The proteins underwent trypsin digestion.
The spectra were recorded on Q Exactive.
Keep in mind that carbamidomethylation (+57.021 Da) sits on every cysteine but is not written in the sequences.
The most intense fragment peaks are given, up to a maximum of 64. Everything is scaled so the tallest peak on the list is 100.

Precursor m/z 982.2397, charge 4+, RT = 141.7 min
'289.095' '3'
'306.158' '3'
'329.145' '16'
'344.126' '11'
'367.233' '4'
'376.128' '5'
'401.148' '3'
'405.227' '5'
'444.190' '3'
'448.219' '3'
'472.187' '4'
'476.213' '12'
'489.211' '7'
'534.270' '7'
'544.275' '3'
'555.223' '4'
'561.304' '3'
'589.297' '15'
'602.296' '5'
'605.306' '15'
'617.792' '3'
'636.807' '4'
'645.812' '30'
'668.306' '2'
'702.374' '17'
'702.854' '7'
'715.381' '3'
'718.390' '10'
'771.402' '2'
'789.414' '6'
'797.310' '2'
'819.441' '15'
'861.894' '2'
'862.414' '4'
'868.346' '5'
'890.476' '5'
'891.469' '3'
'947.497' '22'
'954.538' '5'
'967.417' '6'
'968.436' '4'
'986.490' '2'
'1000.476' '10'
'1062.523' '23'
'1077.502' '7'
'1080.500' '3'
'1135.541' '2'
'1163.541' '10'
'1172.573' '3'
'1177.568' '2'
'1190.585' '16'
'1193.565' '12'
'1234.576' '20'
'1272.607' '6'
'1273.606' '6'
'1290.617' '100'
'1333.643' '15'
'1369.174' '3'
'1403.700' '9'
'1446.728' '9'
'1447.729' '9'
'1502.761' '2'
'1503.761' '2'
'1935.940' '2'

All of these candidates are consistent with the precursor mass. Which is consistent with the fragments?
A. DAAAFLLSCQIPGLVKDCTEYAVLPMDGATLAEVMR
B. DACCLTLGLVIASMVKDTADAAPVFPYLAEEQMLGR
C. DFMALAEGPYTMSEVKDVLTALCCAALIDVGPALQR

A = DAAAFLLSCQIPGLVKDCTEYAVLPMDGATLAEVMR.

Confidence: 99%
Peak labels: 289.10 (int CQ), 306.16 (y2), 329.15 (b4), 344.13 (int PMD), 367.23 (int PGLV), 376.13 (int SCQ), 401.15 (int PMDG), 405.23 (y3), 448.22 (a5), 472.19 (int PMDGA), 476.21 (b5), 489.21 (int LSCQ), 534.27 (y4), 561.30 (a6), 589.30 (b6), 605.31 (y5), 636.81 (y12-H2O²⁺), 645.81 (y12²⁺), 718.39 (y6), 771.40 (b8-H2O), 789.41 (b8), 819.44 (y7), 890.48 (y8), 891.47 (b17-H2O²⁺), 947.50 (y9), 1062.52 (y10), 1077.50 (b10), 1172.57 (b11-H2O), 1190.59 (b11), 1193.57 (y11), 1272.61 (y12-H2O), 1273.61 (y12-H2O 13C), 1290.62 (y12), 1403.70 (y13), 1502.76 (y14), 1503.76 (y14 13C)